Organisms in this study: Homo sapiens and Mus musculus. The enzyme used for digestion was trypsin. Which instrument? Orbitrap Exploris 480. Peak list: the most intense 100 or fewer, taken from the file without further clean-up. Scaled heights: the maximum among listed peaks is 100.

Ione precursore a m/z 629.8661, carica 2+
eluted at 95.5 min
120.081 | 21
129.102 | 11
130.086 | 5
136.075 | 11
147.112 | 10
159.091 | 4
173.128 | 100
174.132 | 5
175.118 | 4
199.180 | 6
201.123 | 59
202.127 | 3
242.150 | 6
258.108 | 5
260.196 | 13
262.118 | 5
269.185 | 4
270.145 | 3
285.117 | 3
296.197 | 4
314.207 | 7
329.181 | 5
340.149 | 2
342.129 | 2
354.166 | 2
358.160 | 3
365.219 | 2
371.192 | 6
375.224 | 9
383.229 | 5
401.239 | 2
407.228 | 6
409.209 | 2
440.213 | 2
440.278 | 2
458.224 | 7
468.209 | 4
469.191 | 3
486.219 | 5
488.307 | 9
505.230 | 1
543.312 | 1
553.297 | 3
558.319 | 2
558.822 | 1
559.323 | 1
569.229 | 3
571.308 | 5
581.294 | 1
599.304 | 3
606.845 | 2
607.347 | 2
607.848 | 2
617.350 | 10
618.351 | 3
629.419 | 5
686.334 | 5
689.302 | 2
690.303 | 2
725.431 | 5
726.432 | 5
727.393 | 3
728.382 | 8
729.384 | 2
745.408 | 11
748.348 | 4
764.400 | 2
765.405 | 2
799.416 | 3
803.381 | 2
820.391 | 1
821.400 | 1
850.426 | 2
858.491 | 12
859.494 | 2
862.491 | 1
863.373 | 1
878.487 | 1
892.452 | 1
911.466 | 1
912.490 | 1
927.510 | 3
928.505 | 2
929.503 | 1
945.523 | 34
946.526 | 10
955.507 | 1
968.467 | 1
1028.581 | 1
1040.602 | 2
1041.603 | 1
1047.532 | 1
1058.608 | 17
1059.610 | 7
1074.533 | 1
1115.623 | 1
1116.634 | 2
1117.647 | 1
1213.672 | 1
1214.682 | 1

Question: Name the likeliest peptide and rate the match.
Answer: SLLSLQELDLK
Probability: 99%
Alternative assignments: n/a

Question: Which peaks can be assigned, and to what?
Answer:
129.102	y1-H2O
130.086	y1-NH3
147.112	y1
173.128	a2
174.132	a2+i
201.123	b2
202.127	b2+i
242.150	int. LQ
258.108	int. QE
260.196	y2
296.197	b3-H2O
314.207	b3
329.181	int. SLQ
340.149	int. ELD-H2O
358.160	int. ELD
371.192	int. LQE
375.224	y3
383.229	b4-H2O
401.239	b4
458.224	int. SLQE
486.219	int. QELD
488.307	y4
617.350	y5
618.351	y5+i
727.393	y6-H2O
728.382	y6-NH3
729.384	y6-NH3+i
745.408	y6
858.491	y7
859.494	y7+i
927.510	y8-H2O
945.523	y8
946.526	y8+i
1040.602	y9-H2O
1041.603	y9-H2O+i
1058.608	y9
1059.610	y9+i

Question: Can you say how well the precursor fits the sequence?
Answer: Using the theoretical m/z of 629.8663, one obtains an error of -0.3 ppm.

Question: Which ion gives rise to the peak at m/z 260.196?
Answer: mz=260.196; ion=y2; description=the last 2 residues (LK), charge 1+